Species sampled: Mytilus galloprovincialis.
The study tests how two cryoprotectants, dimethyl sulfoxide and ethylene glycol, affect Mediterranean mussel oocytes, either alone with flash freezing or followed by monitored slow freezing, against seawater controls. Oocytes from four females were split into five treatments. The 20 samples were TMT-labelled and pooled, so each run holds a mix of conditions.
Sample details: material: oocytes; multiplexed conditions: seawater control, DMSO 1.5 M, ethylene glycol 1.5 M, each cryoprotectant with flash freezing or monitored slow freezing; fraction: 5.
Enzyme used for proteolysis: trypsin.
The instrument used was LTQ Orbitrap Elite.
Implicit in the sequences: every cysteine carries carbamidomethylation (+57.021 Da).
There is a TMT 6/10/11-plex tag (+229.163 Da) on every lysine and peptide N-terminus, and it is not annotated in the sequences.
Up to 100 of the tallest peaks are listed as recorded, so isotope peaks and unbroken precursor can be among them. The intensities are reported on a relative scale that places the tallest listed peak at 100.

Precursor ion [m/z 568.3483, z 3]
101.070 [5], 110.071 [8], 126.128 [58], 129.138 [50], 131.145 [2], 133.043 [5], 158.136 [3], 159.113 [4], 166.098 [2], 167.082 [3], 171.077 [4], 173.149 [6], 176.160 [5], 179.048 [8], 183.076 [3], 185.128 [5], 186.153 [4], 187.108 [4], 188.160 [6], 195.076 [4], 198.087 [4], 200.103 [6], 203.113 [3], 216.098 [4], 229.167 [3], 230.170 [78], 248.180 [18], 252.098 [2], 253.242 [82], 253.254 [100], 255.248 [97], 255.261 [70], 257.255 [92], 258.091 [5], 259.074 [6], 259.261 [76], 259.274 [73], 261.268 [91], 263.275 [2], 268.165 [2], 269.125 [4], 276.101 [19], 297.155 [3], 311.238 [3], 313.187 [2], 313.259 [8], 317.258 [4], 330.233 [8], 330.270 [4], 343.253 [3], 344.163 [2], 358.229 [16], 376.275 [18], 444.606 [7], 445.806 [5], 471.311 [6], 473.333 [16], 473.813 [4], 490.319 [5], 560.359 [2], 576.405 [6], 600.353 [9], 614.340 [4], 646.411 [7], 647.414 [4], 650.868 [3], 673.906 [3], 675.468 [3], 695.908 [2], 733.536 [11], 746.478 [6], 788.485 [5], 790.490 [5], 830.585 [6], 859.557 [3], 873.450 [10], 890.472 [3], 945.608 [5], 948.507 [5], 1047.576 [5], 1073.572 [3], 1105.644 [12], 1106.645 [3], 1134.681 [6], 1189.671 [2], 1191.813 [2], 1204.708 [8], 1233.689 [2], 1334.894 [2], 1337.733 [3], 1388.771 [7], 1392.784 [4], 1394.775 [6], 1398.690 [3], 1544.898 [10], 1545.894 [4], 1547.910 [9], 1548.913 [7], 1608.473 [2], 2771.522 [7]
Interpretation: QLEASDKPK
Estimated confidence: probable
Next best: none in contention
Mods: only the fixed ones
Elemental formula: C67[13C]12H134N15[15N]3O22
Monoisotopic mass: 1702.0234 Da
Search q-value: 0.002
Taxon: Mytilus galloprovincialis
Measured neutral mass: 1702.023 Da
Order not shown by the fragments: A4-S5
Interpreted peaks: 101.070 (Q immonium), 126.128 (reporter ion), 129.138 (reporter ion), 131.145 (reporter ion), 230.170 (tag ion), 330.233 (a1), 358.229 (b1), 376.275 (y1), 471.311 (b2), 473.333 (y2), 600.353 (b3), 830.585 (y3), 873.450 (b6), 945.608 (y4)